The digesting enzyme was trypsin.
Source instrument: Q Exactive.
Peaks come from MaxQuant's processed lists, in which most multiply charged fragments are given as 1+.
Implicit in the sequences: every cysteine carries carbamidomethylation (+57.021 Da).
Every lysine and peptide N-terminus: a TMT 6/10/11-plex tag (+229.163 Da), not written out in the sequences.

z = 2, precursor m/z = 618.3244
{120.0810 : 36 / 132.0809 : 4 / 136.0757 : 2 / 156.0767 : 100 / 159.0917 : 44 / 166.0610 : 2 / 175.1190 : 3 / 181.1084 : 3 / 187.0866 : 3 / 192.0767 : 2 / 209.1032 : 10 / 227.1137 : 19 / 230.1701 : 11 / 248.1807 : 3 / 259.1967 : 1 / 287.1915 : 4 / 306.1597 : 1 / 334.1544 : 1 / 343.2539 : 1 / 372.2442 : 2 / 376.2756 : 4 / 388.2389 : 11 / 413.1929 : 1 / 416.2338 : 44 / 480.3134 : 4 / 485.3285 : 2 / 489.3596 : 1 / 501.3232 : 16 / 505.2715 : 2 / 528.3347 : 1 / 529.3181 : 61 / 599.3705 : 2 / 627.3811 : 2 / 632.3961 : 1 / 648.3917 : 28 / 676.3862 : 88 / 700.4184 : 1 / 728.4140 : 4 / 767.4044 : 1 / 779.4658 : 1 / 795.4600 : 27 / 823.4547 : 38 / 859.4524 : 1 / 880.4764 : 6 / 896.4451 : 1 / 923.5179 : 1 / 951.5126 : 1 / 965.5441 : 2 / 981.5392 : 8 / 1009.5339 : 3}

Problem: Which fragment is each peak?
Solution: 156.0767 -> y(1)+ | 227.1137 -> y(2)+ | 413.1929 -> y(3)+ | 287.1915 -> b(1)+ | 416.2338 -> b(2)+ | 529.3181 -> b(3)+ | 676.3862 -> b(4)+ | 823.4547 -> b(5)+ | 1009.5339 -> b(6)+ | 209.1032 -> y(2)-H2O+ | 259.1967 -> a(1)+ | 388.2389 -> a(2)+ | 501.3232 -> a(3)+ | 648.3917 -> a(4)+ | 795.4600 -> a(5)+ | 981.5392 -> a(6)+ | 306.1597 -> FW-CO internal | 334.1544 -> FW internal | 120.0810 -> immonium F | 159.0917 -> immonium W | 230.1701 -> cleaved tag

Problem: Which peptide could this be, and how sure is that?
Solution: GELFFWAH
Match confidence: 0.99

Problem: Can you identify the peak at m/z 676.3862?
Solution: It is b(4)+ at m/z 676.3862: the first 4 residues (GELF), charge 1+.